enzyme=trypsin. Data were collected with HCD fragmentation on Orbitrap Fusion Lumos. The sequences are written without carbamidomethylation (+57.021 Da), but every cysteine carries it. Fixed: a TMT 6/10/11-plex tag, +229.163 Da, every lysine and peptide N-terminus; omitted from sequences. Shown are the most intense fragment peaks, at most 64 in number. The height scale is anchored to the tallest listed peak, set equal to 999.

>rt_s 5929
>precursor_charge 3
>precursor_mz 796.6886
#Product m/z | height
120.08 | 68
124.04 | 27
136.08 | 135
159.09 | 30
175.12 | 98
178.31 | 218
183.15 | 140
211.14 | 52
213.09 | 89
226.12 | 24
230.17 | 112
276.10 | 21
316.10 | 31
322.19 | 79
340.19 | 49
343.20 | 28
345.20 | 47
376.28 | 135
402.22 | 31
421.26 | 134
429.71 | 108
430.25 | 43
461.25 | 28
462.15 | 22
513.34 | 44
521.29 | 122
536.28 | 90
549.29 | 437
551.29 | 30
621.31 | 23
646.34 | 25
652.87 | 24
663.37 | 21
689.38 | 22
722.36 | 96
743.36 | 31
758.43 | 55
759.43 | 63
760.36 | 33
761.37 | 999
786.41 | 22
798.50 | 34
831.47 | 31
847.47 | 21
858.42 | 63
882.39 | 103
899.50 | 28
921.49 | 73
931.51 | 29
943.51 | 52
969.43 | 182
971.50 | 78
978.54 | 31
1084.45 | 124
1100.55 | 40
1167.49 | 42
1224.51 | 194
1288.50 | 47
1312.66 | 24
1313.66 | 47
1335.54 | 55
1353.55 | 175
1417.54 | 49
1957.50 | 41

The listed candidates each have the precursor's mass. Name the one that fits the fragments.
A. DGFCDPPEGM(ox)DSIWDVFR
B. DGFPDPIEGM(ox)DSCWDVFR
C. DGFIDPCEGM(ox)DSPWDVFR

B

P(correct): 0.99
Peak assignments:
120.08	imm F
159.09	imm W
175.12	y1
183.15	int PI-CO
211.14	int PI
213.09	int PD
230.17	tag ion
322.19	y2
340.19	int PIE
345.20	b1
402.22	b2
421.26	y3
462.15	int CWD
521.29	a3
536.28	y4
549.29	b3
646.34	b4
722.36	y5
743.36	b5-H2O
761.37	b5
858.42	b6
882.39	y6
943.51	a7
969.43	y7
971.50	b7
1084.45	y8
1100.55	b8
1167.49	y9-CH4SO
1224.51	y10-CH4SO
1288.50	y10
1353.55	y11-CH4SO
1417.54	y11
Probably mixed in: EAGASLYYIDYIATLHK (3+), giving y1 376.28, b2 430.25, y2 513.34, b6 758.43, y5 798.50, b7 921.49, b10 1312.66